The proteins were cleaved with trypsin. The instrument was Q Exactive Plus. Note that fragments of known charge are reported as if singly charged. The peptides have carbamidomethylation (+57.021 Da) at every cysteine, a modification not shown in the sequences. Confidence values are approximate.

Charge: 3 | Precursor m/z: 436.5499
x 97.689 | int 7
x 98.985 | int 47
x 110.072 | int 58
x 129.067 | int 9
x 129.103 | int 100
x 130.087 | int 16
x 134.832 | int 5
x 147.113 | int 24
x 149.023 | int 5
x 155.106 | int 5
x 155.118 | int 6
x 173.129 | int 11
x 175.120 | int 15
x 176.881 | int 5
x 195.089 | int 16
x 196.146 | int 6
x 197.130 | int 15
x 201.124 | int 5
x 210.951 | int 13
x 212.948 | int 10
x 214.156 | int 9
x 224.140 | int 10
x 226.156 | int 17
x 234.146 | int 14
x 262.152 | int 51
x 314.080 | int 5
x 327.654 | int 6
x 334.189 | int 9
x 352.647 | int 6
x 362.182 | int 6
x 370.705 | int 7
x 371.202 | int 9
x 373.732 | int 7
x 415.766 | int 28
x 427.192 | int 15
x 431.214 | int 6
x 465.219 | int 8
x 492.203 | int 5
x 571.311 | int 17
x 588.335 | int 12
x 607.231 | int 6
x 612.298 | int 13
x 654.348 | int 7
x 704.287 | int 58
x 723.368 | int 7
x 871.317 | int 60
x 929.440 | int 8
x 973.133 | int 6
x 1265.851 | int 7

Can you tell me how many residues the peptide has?
A total of 11 residues.

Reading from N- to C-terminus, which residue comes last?
R, that is, arginine.

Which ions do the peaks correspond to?
y1 (175.120) | y2 (262.152) | y4 (492.203) | y5 (607.231) | y6 (704.287) | y6^2 (352.647) | y8 (929.440) | y8^2 (465.219) | b2-18 (224.140) | b3-17 (362.182) | a2 (214.156) | immonium H (110.072)

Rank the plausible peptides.
QLHPKPDDDSR 99%

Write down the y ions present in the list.
y1, y2, y4, y5, y6 and y8.

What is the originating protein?
Intracellular growth attenuator protein IgaA (TUM16652_08840, A0ABD0BLV4), residues 458 to 468; number of other genes with the same peptide: 6.